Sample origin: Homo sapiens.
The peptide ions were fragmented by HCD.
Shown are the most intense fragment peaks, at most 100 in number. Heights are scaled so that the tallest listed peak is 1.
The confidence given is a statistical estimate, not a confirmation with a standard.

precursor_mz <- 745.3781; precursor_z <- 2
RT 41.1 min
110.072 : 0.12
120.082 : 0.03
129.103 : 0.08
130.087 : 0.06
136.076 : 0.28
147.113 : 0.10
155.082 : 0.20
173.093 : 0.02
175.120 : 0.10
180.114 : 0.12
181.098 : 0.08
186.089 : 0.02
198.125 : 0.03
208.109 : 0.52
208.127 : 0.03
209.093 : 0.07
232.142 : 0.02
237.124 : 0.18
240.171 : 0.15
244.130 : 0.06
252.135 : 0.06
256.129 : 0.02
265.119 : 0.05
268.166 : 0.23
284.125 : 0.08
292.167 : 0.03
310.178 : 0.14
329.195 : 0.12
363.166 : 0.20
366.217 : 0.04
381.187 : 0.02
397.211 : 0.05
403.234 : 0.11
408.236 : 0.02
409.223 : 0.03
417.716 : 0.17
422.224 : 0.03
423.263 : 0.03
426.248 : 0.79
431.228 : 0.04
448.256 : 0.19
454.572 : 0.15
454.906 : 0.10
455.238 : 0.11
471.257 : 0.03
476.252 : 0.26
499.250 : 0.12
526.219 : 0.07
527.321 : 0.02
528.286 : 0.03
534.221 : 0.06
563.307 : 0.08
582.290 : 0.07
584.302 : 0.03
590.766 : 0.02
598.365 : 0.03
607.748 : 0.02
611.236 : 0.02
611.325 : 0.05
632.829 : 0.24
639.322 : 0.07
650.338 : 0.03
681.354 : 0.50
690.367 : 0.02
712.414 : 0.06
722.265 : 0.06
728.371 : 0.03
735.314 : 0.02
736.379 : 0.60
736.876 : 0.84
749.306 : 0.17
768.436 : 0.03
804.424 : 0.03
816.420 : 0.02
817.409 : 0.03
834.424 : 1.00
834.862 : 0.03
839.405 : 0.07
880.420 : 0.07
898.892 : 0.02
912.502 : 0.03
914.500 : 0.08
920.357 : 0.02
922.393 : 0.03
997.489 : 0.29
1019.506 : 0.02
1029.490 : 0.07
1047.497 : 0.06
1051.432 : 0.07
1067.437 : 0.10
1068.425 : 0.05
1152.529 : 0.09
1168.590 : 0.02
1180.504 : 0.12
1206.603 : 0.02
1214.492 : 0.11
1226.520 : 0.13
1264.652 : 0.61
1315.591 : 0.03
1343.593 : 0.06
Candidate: QPPGLYPSSHPPGR, very likely, 90%
Share of listed intensity explained: 65%
Bond coverage: 11 of 13
From protein: Voltage-dependent L-type calcium channel subunit beta-1 (CACNB1, Q02641)
Protein positions: 474-487
Species: Homo sapiens
Explained peaks: 834.424 is y8, 736.876 is precursor-NH3^2, 426.248 is y4, 1264.652 is y12, 736.379 is precursor-H2O^2, 208.109 is b2-H2O, 681.354 is y13^2, 997.489 is y9, 136.076 is imm(Y), 476.252 is b5-NH3, 632.829 is y12^2, 268.166 is int PGL, 363.166 is b4-NH3, 155.082 is int PG, 417.716 is y8^2, 499.250 is y9^2, 329.195 is y3, 110.072 is imm(H), 175.120 is y1, 563.307 is y5, 209.093 is b2-NH3, 639.322 is b6-NH3, 252.135 is int PPG, 1047.497 is b10-NH3, 431.228 is int PGLY, 409.223 is y4-NH3, 650.338 is y6, 198.125 is a2, 584.302 is y11^2, 528.286 is int PPGLY, 408.236 is y4-H2O, 232.142 is y2, 816.420 is y8-H2O